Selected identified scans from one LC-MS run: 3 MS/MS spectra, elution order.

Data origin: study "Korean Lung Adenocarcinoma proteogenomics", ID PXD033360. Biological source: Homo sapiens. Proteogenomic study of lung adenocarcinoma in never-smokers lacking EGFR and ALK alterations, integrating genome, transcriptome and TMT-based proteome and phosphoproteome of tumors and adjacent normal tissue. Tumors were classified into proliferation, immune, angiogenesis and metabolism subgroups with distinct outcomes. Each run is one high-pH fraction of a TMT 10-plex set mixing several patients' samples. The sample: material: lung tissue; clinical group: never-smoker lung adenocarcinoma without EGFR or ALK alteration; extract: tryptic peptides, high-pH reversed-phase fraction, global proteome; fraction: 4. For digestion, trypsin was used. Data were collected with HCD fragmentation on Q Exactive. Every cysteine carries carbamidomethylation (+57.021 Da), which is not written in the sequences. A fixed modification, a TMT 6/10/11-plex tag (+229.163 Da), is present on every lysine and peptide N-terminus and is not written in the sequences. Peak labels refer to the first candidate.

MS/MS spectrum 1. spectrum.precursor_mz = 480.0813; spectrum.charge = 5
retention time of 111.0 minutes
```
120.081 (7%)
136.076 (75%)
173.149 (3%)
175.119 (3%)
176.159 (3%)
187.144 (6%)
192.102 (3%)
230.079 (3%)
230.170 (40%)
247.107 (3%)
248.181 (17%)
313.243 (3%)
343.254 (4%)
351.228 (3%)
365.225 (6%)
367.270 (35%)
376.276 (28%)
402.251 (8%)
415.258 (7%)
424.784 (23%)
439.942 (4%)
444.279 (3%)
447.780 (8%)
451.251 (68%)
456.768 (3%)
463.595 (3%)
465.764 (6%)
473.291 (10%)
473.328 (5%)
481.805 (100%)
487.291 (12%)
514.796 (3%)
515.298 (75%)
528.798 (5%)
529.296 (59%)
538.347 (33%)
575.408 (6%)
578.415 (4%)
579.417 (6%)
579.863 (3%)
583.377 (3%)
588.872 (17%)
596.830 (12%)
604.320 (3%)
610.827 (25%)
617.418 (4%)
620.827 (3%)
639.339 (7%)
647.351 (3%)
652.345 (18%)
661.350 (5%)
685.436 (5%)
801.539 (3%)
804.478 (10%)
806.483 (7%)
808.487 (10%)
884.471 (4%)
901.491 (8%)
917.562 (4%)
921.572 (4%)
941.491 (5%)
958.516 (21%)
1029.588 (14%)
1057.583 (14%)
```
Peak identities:
y1 +K	376.276
y2²⁺ +K	367.270
y3²⁺ +D	424.784
y4²⁺ +N	481.805
y5²⁺ +L	538.347
y6²⁺ +T	588.872
b1 +L	343.254
b4²⁺ +RTE	365.225
b6 +GD	901.491
b6²⁺	451.251
b7 +G	958.516
b8 +V	1057.583
b8²⁺	529.296
b9²⁺ +Y	610.827
b10²⁺ +T	661.350
y4-NH3²⁺	473.291
y6-H2O²⁺	579.863
b3-NH3	583.377
b6-NH3	884.471
b7-NH3	941.491
b10-H2O²⁺	652.345
a8	1029.588
ND internal	230.079
immonium Y	136.076
cleaved tag	230.170
First choice: LRTEGDGVYTLNDKK (confidence 99%)
Modified residues: only the fixed ones; Molecular formula: C97[13C]12H181N24[15N]3O32; Error: +0.9 ppm; Order not fixed by the main ion series: R2-E4, G5-D6

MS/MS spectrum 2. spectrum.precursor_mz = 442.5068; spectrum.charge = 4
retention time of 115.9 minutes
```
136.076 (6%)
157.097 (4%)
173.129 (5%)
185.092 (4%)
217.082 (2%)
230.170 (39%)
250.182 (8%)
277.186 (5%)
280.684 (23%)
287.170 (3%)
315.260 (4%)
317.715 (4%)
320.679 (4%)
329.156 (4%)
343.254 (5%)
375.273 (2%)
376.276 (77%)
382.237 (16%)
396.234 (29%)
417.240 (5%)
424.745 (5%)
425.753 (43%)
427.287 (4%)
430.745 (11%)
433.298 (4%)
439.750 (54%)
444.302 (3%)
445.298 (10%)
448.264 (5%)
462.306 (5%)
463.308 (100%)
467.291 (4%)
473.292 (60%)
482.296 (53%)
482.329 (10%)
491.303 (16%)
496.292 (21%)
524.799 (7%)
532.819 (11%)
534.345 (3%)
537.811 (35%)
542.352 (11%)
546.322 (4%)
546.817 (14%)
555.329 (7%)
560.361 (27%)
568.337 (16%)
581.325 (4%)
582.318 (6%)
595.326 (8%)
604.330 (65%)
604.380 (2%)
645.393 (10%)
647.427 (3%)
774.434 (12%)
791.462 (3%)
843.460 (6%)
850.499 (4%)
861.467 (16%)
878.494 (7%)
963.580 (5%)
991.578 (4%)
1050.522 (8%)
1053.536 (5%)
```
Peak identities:
y1 +K	376.276
y2 +S	463.308
y3 +P	560.361
y3²⁺	280.684
b1 +I	343.254
b2²⁺ +R	250.182
b4 +YE	791.462
b4²⁺	396.234
b5 +S	878.494
b5²⁺	439.750
b6 +L	991.578
b6²⁺	496.292
b7²⁺ +T	546.817
b8²⁺ +D	604.330
y2-H2O	445.298
y3-H2O	542.352
b2-NH3	482.329
b3-NH3	645.393
b4-NH3	774.434
b5-NH3	861.467
b5-H2O²⁺	430.745
b7-H2O²⁺	537.811
b8-H2O²⁺	595.326
a1	315.260
a5	850.499
a6	963.580
PS-CO internal	157.097
PS internal	185.092
ES internal	217.082
immonium Y	136.076
cleaved tag	230.170
First choice: IRYESLTDPSK (confidence 99%)
Modified residues: only the fixed ones; Molecular formula: C73[13C]8H133N17[15N]2O24; Error: +0.1 ppm; Order not fixed by the main ion series: Y3-E4

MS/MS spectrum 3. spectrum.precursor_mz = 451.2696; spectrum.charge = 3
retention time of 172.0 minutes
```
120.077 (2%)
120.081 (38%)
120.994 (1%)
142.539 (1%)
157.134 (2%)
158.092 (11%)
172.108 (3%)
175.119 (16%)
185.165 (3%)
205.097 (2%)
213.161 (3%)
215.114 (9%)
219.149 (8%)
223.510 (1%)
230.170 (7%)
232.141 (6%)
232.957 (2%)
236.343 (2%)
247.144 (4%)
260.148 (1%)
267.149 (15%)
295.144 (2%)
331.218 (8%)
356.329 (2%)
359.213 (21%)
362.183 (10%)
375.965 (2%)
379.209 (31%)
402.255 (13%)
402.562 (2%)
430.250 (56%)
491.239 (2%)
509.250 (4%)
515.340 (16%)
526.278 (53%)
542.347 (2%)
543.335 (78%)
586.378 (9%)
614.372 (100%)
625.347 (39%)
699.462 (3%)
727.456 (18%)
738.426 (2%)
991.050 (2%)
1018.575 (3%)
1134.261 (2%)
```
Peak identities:
y1 +R	175.119
y2 +G	232.141
y3 +F	379.209
y4 +F	526.278
y5 +V	625.347
y6 +I	738.426
b1 +E	359.213
b2 +A	430.250
b3 +L	543.335
b4 +A	614.372
b5 +I	727.456
y1-NH3	158.092
y2-NH3	215.114
y3-NH3	362.183
y4-NH3	509.250
a1	331.218
a2	402.255
a3	515.340
a4	586.378
a5	699.462
IV-CO internal	185.165
FG internal	205.097
IV internal	213.161
VF-CO internal	219.149
VF internal	247.144
FF-CO internal	267.149
FF internal	295.144
immonium F	120.081
cleaved tag	230.170
First choice: EALAIVFFGR (confidence 99%)
Modified residues: only the fixed ones; Molecular formula: C62[13C]4H103N14[15N]O15; Error: +0.5 ppm; Protein's organism: Homo sapiens; Order not fixed by the main ion series: none